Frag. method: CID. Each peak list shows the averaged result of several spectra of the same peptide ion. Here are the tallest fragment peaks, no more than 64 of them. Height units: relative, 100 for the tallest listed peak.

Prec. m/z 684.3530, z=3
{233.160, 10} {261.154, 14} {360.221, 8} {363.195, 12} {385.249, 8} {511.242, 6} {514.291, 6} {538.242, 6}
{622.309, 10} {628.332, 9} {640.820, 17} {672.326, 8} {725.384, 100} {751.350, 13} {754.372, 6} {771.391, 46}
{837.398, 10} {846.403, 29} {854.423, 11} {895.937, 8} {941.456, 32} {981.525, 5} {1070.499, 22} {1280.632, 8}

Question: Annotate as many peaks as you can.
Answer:
- y3+ +PLR, 385.25
- y4+ +E, 514.29
- y5+ +N, 628.33
- y6+ +P, 725.38
- y6++, 363.20
- y7+ +E, 854.42
- y8+ +S, 941.46
- y9+ +E, 1070.50
- y11+ +PL, 1280.63
- y11++, 640.82
- y15++, 846.40
- y16++ +V, 895.94
- b2+ +IF, 261.15
- b3+ +V, 360.22
- b7+, 771.39
- b9+ +PL, 981.53
- y7-NH3+, 837.40
- b7-NH3+, 754.37
- a2+, 233.16
- PEGQPL internal, 622.31

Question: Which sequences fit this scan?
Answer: {"IFVPEGQPLESEPNEPLR": "99%"}

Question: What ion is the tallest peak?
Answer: Peak m/z 725.384 -> y6+: the last 6 residues (PNEPLR), charge 1+.